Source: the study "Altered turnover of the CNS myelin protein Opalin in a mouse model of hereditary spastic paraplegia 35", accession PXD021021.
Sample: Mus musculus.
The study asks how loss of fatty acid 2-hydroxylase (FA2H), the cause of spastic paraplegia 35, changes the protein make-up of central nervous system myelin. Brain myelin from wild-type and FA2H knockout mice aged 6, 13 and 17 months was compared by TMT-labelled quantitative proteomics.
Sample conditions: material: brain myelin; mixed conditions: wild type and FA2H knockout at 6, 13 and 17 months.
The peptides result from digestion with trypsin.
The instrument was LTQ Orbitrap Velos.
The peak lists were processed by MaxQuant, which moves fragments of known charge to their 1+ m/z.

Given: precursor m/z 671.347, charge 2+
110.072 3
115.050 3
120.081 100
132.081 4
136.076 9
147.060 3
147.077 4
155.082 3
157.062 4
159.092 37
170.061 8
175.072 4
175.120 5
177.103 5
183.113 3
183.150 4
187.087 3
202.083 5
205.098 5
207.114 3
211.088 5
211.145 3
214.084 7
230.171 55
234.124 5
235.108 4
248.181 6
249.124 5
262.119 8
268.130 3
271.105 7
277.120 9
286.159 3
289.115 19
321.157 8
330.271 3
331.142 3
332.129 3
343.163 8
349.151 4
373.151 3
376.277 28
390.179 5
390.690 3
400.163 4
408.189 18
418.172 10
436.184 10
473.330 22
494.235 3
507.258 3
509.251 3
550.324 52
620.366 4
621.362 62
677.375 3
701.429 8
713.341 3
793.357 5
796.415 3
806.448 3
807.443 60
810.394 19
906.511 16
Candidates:
1. SSGGFVWAC[+71.0371]K[+229.1629] - 99%
Mods: propionamide on C9 and a TMT 6/10/11-plex tag on K10; Monoisotopic mass: 1340.6750 Da; Explained intensity: 72%; Bonds covered: 7 of 9; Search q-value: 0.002; Source protein: Isocitrate dehydrogenase [NADP], mitochondrial (Idh2, P54071); Position in protein: 300-309; Protein's organism: Mus musculus; Observed mass: 1340.679 Da
Fragment matches: 115.050 (internal GG) | 120.081 (imm(F)) | 147.077 (a2) | 157.062 (b2-H2O) | 159.092 (imm(W)) | 175.072 (b2) | 177.103 (internal GF-CO) | 202.083 (internal SGG) | 205.098 (internal GF) | 214.084 (b3-H2O) | 230.171 (whole tag) | 262.119 (internal GGF) | 271.105 (b4-H2O) | 286.159 (internal VW) | 289.115 (b4) | 349.151 (internal SGGF) | 376.277 (y1) | 408.189 (a5) | 418.172 (b5-H2O) | 436.184 (b5) | 550.324 (y2) | 621.362 (y3) | 807.443 (y4) | 906.511 (y5)